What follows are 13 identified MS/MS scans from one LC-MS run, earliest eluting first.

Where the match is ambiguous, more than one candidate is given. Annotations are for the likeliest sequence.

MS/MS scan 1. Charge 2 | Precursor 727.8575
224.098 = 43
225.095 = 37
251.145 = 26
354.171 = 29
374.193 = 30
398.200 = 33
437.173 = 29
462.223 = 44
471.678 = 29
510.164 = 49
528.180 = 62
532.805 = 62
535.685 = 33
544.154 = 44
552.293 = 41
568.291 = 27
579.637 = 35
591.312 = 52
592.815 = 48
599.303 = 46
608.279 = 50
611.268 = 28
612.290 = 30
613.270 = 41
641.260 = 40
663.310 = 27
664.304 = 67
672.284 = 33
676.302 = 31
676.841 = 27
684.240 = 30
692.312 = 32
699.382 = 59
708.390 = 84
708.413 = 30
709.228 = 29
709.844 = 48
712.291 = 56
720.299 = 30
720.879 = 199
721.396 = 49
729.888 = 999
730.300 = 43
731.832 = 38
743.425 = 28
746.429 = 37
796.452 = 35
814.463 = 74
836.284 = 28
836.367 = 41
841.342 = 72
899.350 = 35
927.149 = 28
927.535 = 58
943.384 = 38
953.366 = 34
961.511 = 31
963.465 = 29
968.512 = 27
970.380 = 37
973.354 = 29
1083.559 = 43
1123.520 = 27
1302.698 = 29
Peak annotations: 743.425 = y6 | 814.463 = y7 +A | 927.535 = y8 +I | 532.805 = y9(2+) +H | 528.180 = b4 | 641.260 = b5 +I | 712.291 = b6 +A | 841.342 = b7 +E | 970.380 = b8 +E | 796.452 = y7-H2O | 510.164 = b4-H2O | 613.270 = a5
First choice: [+42.0106]-TSC[+57.0215]HIAEEPIKK
Assignment confidence: 90%

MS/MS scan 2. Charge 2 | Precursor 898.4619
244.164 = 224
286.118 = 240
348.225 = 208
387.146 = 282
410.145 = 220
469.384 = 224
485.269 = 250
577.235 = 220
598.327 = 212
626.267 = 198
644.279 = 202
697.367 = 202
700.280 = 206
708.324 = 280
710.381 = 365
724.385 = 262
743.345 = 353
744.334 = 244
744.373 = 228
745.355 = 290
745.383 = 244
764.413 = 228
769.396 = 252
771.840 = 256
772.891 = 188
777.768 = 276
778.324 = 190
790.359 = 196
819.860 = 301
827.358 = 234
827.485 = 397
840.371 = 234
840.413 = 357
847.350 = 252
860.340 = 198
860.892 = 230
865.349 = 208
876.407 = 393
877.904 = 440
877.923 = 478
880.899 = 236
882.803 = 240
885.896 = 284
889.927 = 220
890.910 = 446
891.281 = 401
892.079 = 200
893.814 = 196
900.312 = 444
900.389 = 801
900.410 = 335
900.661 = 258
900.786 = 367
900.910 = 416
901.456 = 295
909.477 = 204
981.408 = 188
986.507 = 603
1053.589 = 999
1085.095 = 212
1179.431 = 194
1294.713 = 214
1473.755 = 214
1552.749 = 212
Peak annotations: 244.164 = y2 +PK | 827.485 = y8 | 1053.589 = y10 +PE | 644.279 = b5 | 743.345 = b6 +V | 840.413 = b7 +P | 1552.749 = b14 | 626.267 = b5-H2O
First choice: KEEEQVPEQGLVSVPK
Assignment confidence: 90%

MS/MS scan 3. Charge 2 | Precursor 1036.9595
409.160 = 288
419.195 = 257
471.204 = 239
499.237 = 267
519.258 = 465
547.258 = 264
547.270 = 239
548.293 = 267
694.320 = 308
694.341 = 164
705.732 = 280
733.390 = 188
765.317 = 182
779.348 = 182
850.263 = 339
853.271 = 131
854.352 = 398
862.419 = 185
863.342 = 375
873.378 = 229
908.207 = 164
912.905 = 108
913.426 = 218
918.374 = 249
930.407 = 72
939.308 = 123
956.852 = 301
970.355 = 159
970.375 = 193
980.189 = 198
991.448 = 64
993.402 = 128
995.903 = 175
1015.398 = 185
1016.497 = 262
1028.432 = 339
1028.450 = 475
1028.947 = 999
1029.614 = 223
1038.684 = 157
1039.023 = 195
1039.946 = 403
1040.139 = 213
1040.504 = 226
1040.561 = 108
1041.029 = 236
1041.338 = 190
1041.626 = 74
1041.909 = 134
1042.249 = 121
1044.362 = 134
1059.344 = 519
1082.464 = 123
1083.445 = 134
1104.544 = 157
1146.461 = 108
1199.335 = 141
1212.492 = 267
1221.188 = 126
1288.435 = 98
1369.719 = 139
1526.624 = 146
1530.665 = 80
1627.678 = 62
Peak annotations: 862.419 = y8 | 1104.544 = y10 +IE | 547.258 = b5 | 694.320 = b6 +F | 854.352 = b7 +C[+57.0215] | 1082.464 = b9 +DI | 1028.450 = precursor-NH3(2+) | 1028.947 = precursor-NH3(2+) 13C
First choice: [-17.0265]-QHVAQFC[+57.0215]DIEENATNVSK
Assignment confidence: 90%

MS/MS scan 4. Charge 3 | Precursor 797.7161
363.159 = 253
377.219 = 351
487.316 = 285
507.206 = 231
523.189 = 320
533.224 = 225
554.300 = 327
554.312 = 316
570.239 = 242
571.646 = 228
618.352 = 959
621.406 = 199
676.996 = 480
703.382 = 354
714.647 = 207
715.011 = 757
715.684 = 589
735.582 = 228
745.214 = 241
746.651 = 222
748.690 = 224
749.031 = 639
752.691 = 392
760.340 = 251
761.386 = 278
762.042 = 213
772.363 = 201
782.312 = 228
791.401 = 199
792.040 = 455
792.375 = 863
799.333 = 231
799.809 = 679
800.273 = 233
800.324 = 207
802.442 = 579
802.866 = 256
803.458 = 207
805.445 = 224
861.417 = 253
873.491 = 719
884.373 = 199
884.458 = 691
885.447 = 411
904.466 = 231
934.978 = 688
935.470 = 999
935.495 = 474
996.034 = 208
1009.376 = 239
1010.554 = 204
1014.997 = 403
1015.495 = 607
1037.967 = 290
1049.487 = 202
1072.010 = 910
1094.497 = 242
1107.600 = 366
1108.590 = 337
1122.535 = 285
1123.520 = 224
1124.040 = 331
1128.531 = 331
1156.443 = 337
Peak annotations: 487.316 = y5 | 703.382 = y7 +SE | 873.491 = y9 +AV | 1010.554 = y10 +H | 1107.600 = y11 +P | 554.300 = y11(2+) | 618.352 = y12(2+) +K | 884.458 = y16(2+) | 934.978 = y17(2+) +T | 1014.997 = y18(2+) +C[+57.0215] | 676.996 = y18(3+) | 1072.010 = y19(2+) +N | 715.011 = y19(3+) | 1122.535 = y20(2+) +T | 748.690 = y20(3+) | 363.159 = b3 +FTN | 523.189 = b4 +C[+57.0215] | 1156.443 = b9 | 1037.967 = b18(2+) | 1094.497 = b19(2+) +L | 792.040 = precursor-NH3(3+) | 792.375 = precursor-NH3(3+) 13C | 1015.495 = y18(2+) 13C
First choice: FTNC[+57.0215]TC[+57.0215]C[+57.0215]IVKPHAVSEGLLGK
Assignment confidence: 99%

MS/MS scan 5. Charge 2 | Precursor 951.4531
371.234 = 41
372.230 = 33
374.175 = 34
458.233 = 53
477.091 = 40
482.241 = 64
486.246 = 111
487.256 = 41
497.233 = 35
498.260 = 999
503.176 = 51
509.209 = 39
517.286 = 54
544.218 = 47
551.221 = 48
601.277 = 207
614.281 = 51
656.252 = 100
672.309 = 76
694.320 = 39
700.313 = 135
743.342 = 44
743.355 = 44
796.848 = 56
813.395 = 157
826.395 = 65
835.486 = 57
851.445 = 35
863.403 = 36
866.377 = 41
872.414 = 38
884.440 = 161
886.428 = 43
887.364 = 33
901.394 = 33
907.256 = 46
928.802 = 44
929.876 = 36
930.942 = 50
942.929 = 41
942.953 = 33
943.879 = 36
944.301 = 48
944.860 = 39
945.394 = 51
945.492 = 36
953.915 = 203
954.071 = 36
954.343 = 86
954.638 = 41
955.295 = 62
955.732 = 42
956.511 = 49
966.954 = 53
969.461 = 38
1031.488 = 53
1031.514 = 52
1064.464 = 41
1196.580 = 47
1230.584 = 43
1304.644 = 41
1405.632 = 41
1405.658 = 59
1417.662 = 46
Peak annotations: 498.260 = y4 | 700.313 = y6 +SD | 813.395 = y7 +I | 884.440 = y8 +A | 1031.514 = y9 +F | 1230.584 = y11 +AQ | 371.234 = b3 +KEI | 486.246 = b4 +D | 601.277 = b5 +D | 672.309 = b6 +A | 743.355 = b7 +A | 694.320 = b13-NH3(2+) | 942.953 = precursor-NH3(2+)
First choice: KEIDDAAQFAISDPEPR
Assignment confidence: 99%

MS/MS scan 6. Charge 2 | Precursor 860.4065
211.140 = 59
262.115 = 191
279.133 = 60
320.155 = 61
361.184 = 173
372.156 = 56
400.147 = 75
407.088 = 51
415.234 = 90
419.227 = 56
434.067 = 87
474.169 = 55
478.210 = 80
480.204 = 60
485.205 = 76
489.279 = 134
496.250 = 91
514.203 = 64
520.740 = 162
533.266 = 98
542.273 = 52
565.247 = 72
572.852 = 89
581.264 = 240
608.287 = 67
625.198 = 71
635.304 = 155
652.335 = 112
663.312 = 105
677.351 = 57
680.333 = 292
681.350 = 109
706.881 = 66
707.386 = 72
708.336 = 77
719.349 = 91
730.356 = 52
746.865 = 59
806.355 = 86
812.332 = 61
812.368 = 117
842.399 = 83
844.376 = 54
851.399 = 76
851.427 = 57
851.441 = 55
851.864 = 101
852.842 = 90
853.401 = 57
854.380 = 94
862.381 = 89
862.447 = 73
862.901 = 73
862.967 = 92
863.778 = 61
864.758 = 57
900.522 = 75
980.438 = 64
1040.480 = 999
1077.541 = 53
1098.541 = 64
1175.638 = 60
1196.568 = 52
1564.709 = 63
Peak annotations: 1040.480 = y9 | 520.740 = y9(2+) | 1196.568 = y11 +GV | 262.115 = b2 +FN | 361.184 = b3 +V | 581.264 = b5 +YG | 680.333 = b6 +V | 663.312 = b6-NH3 | 652.335 = a6 | 851.399 = precursor-H2O(2+) | 320.155 = int. VYG | 419.227 = int. VYGV | 514.203 = int. HFND
First choice: FNVYGVPTPHFNDGR
Assignment confidence: 99%

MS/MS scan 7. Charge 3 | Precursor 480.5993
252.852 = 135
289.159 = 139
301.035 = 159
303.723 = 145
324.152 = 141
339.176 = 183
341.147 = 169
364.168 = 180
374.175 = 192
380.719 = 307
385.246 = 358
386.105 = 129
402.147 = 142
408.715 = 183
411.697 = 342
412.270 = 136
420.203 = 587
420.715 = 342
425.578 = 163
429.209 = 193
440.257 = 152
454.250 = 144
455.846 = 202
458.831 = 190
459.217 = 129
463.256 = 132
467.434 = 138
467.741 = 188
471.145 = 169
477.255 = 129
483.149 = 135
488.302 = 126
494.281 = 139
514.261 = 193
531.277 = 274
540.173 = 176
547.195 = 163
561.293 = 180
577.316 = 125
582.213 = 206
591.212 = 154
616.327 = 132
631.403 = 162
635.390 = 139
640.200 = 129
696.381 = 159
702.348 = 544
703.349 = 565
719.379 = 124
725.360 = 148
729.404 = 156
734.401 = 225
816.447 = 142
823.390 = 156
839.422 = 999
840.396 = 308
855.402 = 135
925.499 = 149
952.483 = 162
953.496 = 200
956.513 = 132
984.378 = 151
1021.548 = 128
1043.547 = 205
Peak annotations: 488.302 = y4 | 577.316 = b5 | 289.159 = b5(2+) | 839.422 = b7 +FD | 420.203 = b7(2+) | 952.483 = b8 +L | 364.168 = b3-NH3 | 411.697 = b7-NH3(2+) | 467.741 = b8-H2O(2+) | 440.257 = int. SRPV | 459.217 = int. PVFD
First choice: HSRPVFDLLDLK
Assignment confidence: 90%

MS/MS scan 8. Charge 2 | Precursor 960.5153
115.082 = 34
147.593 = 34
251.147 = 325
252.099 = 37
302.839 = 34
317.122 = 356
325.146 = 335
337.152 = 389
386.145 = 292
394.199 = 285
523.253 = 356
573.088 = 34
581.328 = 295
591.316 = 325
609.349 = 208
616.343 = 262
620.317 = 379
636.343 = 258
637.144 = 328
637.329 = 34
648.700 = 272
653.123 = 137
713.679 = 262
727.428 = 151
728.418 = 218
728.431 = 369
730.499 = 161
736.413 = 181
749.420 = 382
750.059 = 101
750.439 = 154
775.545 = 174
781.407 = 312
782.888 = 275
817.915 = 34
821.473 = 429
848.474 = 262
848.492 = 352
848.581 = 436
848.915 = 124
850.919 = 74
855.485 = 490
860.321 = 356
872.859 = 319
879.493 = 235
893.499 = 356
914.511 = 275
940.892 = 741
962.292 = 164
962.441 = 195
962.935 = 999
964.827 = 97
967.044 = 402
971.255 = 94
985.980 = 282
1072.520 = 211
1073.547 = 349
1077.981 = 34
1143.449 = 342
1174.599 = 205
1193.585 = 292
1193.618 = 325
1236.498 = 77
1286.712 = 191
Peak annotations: 727.428 = y6 | 855.485 = y7 +Q | 1072.520 = y9 +C[+57.0215]G | 251.147 = b2 +HL | 523.253 = b5 +SNA | 636.343 = b6 +L | 749.420 = b7 +L | 848.492 = b8 +V | 1193.618 = b11 +C[+57.0215]GQ
First choice: HLSNALLVC[+57.0215]GQPQELLK
Assignment confidence: 90%

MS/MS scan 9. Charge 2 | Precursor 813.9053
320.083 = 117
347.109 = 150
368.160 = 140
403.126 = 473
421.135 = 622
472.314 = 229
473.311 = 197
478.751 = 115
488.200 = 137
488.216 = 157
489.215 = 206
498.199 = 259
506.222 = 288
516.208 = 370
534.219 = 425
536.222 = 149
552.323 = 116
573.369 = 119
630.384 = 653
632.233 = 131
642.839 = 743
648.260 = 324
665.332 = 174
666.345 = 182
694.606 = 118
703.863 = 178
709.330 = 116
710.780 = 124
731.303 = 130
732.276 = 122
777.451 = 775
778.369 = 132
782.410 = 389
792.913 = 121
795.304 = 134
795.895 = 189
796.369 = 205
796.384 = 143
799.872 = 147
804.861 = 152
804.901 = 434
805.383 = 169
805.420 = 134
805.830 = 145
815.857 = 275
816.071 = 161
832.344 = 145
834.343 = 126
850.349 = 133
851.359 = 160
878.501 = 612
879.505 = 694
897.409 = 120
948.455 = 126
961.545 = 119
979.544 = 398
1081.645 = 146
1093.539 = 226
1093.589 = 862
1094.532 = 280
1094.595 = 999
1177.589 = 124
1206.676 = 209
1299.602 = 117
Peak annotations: 472.314 = y4 | 573.369 = y5 +T | 630.384 = y6 +G | 777.451 = y7 +F | 878.501 = y8 +T | 979.544 = y9 +T | 1093.589 = y10 +N | 1206.676 = y11 +I | 320.083 = b3 +GM[+15.9949]D | 421.135 = b4 +T | 534.219 = b5 +I | 648.260 = b6 +N | 850.349 = b8 +TT | 961.545 = y9-H2O | 403.126 = b4-H2O | 516.208 = b5-H2O | 731.303 = b7-H2O | 732.276 = b7-NH3 | 832.344 = b8-H2O | 506.222 = a5 | 804.901 = precursor-H2O(2+) | 805.383 = precursor-NH3(2+) | 1094.595 = y10 13C
First choice: GM[+15.9949]DTINTTFGTAIIR
Assignment confidence: 99%

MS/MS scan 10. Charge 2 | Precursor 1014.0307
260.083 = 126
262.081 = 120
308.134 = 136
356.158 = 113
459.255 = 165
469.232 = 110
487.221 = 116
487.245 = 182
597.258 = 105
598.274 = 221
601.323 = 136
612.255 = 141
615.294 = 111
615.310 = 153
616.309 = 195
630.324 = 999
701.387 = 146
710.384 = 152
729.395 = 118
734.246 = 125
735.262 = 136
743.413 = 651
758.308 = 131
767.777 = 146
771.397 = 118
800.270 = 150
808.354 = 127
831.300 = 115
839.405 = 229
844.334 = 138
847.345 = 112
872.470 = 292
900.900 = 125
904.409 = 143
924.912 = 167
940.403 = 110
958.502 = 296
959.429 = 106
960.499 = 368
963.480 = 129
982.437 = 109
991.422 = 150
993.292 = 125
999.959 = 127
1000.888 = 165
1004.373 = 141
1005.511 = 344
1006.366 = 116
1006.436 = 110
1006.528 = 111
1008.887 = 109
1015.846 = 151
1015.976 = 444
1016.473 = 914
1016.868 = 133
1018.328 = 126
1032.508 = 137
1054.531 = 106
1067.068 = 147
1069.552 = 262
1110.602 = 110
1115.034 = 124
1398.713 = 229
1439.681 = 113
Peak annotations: 630.324 = y5 | 743.413 = y6 +L | 958.502 = y8 +SQ | 487.245 = b5 | 615.310 = b6 +Q | 1069.552 = b10 | 469.232 = b5-H2O | 598.274 = b6-NH3 | 459.255 = a5 | 1005.511 = precursor-NH3(2+)
First choice: ATNSIQIQNVSQLPATWR
Assignment confidence: 90%

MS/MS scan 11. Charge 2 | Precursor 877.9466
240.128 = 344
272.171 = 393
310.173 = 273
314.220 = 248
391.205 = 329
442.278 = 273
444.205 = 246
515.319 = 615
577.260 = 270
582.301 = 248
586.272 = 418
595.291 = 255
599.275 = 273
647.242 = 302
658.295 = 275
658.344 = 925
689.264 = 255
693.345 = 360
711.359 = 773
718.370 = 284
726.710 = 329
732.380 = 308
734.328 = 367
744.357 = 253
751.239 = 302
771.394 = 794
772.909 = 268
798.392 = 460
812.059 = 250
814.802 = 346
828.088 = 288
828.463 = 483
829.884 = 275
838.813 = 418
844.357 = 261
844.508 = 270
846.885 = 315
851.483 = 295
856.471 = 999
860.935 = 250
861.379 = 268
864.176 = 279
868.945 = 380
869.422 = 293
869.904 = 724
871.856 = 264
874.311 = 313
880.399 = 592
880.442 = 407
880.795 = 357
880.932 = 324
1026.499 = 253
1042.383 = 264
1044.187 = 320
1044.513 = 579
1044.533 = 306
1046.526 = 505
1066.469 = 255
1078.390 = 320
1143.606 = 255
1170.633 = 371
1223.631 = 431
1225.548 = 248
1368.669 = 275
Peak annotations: 272.171 = y2 +PR | 442.278 = y4 +AV | 658.344 = y6 +SE | 828.463 = y8 +AV | 1044.533 = y10 +SE | 1143.606 = y11 +V | 744.357 = y14(2+) +SEQ | 711.359 = b7 | 798.392 = b8 +S | 693.345 = b7-H2O | 868.945 = precursor-H2O(2+) | 869.422 = precursor-NH3(2+) | 444.205 = int. SEQV
First choice: GPLSEQVSEAVSEAVPR
Assignment confidence: 99%

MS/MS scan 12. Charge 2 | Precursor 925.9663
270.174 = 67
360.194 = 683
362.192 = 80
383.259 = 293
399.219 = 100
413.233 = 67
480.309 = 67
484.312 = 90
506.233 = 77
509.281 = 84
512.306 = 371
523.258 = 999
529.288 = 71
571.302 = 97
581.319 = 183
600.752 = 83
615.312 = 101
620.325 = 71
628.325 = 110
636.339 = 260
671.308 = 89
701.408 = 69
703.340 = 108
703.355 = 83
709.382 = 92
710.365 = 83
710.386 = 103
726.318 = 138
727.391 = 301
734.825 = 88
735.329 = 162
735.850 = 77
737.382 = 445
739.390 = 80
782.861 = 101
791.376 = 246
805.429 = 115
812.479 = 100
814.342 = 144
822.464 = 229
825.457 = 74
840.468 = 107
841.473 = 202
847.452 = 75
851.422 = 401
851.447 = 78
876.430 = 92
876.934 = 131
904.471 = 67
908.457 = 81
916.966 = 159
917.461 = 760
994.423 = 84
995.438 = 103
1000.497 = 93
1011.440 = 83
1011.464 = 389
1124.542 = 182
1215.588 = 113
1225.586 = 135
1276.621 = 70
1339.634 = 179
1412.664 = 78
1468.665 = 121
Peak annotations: 360.194 = y3 +GQR | 523.258 = y4 +Y | 636.339 = y5 +L | 737.382 = y6 +T | 851.422 = y7 +N | 1011.464 = y8 +C[+57.0215] | 506.233 = y8(2+) | 1124.542 = y9 +L | 1225.586 = y10 +T | 1339.634 = y11 +N | 1468.665 = y12 +E | 734.825 = y12(2+) | 791.376 = y13(2+) +I | 876.430 = y15(2+) +GL | 270.174 = b3 +VGL | 383.259 = b4 +I | 512.306 = b5 +E | 727.391 = b7 +NT | 840.468 = b8 +L | 1000.497 = b9 +C[+57.0215] | 1215.588 = b11 +NT | 994.423 = y8-NH3 | 726.318 = y12-NH3(2+) | 782.861 = y13-NH3(2+) | 709.382 = b7-H2O | 710.365 = b7-NH3 | 822.464 = b8-H2O | 812.479 = a8 | 916.966 = precursor-H2O(2+) | 917.461 = precursor-NH3(2+) | 413.233 = int. GLIE | 876.934 = y15(2+) 13C
First choice: VGLIENTLC[+57.0215]NTLYGQR
Assignment confidence: 99%

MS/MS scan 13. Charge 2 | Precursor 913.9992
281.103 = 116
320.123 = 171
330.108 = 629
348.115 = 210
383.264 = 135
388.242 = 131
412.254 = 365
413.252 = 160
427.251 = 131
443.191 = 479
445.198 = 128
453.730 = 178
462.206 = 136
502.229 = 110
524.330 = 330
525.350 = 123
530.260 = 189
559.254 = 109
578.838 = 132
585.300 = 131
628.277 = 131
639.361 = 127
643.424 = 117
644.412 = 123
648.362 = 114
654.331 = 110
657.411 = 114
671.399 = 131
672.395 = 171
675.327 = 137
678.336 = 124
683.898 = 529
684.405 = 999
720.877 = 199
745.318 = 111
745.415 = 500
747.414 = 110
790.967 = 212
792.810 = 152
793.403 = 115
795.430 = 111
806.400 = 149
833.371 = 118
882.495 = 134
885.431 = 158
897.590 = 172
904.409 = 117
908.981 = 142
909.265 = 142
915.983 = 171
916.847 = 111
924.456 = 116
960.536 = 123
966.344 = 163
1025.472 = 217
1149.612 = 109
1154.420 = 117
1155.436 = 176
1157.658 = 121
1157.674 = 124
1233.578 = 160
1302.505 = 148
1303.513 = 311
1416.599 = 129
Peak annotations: 648.362 = y6 | 745.415 = y7 +P | 960.536 = y9 +SK | 578.838 = y11(2+) +PV | 683.898 = y13(2+) +PI | 790.967 = y15(2+) +TI | 348.115 = b3 +DMT | 330.108 = b3-H2O | 443.191 = b4-H2O | 320.123 = a3
First choice: DMTIPIPVSKPPVFTGK
Assignment confidence: 90%

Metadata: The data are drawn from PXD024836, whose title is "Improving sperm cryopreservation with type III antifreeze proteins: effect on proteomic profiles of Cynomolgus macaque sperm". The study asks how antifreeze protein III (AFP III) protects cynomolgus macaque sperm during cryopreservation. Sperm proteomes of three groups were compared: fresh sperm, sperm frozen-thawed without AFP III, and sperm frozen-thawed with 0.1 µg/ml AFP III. Sample details: organism: Macaca fascicularis; material: sperm. Cleaved with trypsin. Acquisition instrument: timsTOF Pro.